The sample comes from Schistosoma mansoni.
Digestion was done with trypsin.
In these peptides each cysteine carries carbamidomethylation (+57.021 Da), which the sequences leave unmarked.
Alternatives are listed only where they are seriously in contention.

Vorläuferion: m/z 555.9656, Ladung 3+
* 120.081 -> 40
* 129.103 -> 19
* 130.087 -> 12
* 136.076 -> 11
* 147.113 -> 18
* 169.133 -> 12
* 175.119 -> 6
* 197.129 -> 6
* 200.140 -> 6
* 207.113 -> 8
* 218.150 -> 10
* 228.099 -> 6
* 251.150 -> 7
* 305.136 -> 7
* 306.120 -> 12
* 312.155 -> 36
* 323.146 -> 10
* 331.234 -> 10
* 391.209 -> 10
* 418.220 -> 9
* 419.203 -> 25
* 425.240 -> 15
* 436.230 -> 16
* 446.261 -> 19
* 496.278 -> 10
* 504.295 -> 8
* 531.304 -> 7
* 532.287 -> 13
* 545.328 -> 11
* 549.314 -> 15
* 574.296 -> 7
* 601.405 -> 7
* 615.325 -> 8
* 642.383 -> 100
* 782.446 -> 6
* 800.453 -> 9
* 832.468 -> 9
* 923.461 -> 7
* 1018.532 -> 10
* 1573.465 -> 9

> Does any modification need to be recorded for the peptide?
Modifications to report: none.

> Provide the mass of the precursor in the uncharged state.
1664.875 Da, calculated as (m/z − 1.00728) × 3.

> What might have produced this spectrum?
1) QGHLITTDGTPVDLAK 0.99

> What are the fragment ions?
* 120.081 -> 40 n/a
* 129.103 -> 19 y1-H2O
* 130.087 -> 12 y1-NH3
* 136.076 -> 11 n/a
* 147.113 -> 18 y1
* 169.133 -> 12 int. PV-CO
* 175.119 -> 6 n/a
* 197.129 -> 6 int. PV
* 200.140 -> 6 y2-H2O
* 207.113 -> 8 n/a
* 218.150 -> 10 y2
* 228.099 -> 6 n/a
* 251.150 -> 7 int. HL
* 305.136 -> 7 b3-H2O
* 306.120 -> 12 b3-NH3
* 312.155 -> 36 int. PVD
* 323.146 -> 10 b3
* 331.234 -> 10 y3
* 391.209 -> 10 n/a
* 418.220 -> 9 b4-H2O
* 419.203 -> 25 b4-NH3
* 425.240 -> 15 int. PVDL
* 436.230 -> 16 b4
* 446.261 -> 19 y4
* 496.278 -> 10 int. PVDLA
* 504.295 -> 8 n/a
* 531.304 -> 7 b5-H2O
* 532.287 -> 13 b5-NH3
* 545.328 -> 11 y5
* 549.314 -> 15 b5
* 574.296 -> 7 n/a
* 601.405 -> 7 n/a
* 615.325 -> 8 n/a
* 642.383 -> 100 y6
* 782.446 -> 6 y8-H2O
* 800.453 -> 9 y8
* 832.468 -> 9 n/a
* 923.461 -> 7 b9
* 1018.532 -> 10 n/a
* 1573.465 -> 9 n/a

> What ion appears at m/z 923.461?
m/z 923.461 = b9; the first 9 residues (QGHLITTDG), charge 1+.

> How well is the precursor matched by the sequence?
Against the calculated m/z of 555.9651, the error is +1.0 ppm.